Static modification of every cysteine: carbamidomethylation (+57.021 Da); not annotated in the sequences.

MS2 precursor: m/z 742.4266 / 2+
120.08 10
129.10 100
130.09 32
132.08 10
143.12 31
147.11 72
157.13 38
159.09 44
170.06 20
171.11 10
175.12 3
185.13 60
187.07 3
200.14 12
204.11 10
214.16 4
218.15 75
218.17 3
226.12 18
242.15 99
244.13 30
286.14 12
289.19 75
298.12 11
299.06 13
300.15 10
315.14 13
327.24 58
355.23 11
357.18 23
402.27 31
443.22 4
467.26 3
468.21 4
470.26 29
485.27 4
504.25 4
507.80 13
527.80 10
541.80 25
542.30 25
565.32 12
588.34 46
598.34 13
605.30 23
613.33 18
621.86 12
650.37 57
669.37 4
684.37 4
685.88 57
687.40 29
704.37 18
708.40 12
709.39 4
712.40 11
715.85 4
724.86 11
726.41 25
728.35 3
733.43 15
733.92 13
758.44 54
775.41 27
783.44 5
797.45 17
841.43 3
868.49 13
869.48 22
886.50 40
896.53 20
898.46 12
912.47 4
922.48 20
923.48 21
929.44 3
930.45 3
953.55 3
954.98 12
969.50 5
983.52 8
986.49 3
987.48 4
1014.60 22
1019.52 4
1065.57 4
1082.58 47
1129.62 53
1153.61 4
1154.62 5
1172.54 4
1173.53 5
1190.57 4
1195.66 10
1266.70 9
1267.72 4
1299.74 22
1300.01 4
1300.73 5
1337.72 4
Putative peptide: IAGIDKQAVGEIAAK
Certainty: 0.99
PTMs: none; Cleavages seen: 14 of 14; Source protein: Large ribosomal subunit protein uL6 (rplF, B8H4E9); Position in protein: 133-147; Taxon: Caulobacter vibrioides; Measured neutral mass: 1482.839 Da
Ion assignments:
y1-H2O+: 129.10
b3+: 242.15
y3+: 289.19
y2+: 218.15
y1+: 147.11
b2+: 185.13
a4+: 327.24
y13++: 650.37
y14++: 685.88
y8+: 758.44
y11+: 1129.62
b11+: 1082.58
y6+: 588.34
y9+: 886.50
a2+: 157.13
y1-NH3+: 130.09
y4+: 402.27
internal-GI-CO: 143.12
internal-DK: 244.13
b5+: 470.26
y7+: 687.40
b11++ M+1: 542.30
b7+: 726.41
b11++: 541.80
internal-AGID: 357.18
y13+: 1299.74
y9-NH3+: 869.48
y10+: 1014.60
b9+: 896.53
y12-NH3++: 613.33
b8+: 797.45
precursor-H2O++: 733.43
y9-H2O+: 868.49
y10++: 507.80
b6+: 598.34
precursor-NH3++: 733.92
y2-H2O+: 200.14
internal-GID: 286.14
y11++: 565.32
y12++: 621.86
b7-H2O+: 708.40
b4+: 355.23
internal-GEI: 300.15
internal-GI: 171.11
b12+: 1195.66
b13+: 1266.70
b7-NH3+: 709.39
b14+: 1337.72
internal-IDKQ: 485.27
internal-DKQA: 443.22
b14++: 669.37
a3+: 214.16
b11-NH3+: 1065.57
b10+: 953.55
internal-GE: 187.07
Probable co-eluting peptide: WQITREDQDKFAVTSQNR [z=3] - y1+ 175.12, b2+ 315.14, y4+ 504.25, y5+ 605.30, y6+ 704.37, y7+ 775.41

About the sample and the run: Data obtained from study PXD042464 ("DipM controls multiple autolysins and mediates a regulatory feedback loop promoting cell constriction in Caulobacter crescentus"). Sample: Caulobacter vibrioides. The study maps protein interaction partners of the cell-division regulator DipM and its autolysin targets in Caulobacter crescentus by crosslinking co-immunoprecipitation and mass spectrometry. These runs belong to the SdpA-FLAG bait experiment, in which the FLAG-tagged lytic transglycosylase SdpA is compared with an untagged SdpA control strain. Experimental condition: strain: NA1000 derivative; material: cells; extract: anti-FLAG co-immunoprecipitation after formaldehyde crosslinking. The enzyme used for digestion was trypsin. Measured on Q Exactive Plus (HCD).